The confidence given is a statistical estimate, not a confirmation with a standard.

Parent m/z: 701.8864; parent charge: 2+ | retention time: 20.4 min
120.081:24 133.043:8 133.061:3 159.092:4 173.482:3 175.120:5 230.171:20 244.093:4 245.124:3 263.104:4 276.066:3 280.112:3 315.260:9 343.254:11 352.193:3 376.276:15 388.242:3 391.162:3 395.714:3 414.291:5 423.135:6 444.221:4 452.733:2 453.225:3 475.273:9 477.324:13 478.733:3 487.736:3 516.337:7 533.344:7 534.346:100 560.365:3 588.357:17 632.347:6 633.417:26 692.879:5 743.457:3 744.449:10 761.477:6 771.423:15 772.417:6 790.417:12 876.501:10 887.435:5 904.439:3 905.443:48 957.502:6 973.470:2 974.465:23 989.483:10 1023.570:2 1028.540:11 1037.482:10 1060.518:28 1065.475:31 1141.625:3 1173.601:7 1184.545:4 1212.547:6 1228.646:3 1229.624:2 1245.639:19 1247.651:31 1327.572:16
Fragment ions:
175.120	y1
632.347	y5
989.483	y10
1060.518	y11
343.254	b1
414.291	b2
771.423	b7
957.502	b8
1028.540	b9
1141.625	b10
1228.646	b11
245.124	y2-NH3
315.260	a1
692.879	precursor-H2O 2+
159.092	W immonium
230.171	cleaved tag
Putative IDs:
* (+229.16)-IAGGGGEWAISR: 99%
Formula: C59[13C]4H100N17[15N]O18; Error: +1.1 ppm; Cleavages seen: 7 of 11; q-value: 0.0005; Protein: 1,3-beta-glucan synthase (CHLRE_13g574900v5, A0A2K3CZX6); Residues: 3070-3081

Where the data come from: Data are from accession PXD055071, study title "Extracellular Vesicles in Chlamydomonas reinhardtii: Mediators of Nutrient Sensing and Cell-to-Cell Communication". organism=Chlamydomonas reinhardtii. Sample details: material: extracellular vesicles from culture medium. The proteins were cleaved with trypsin. Recorded with HCD fragmentation (instrument: Orbitrap Fusion).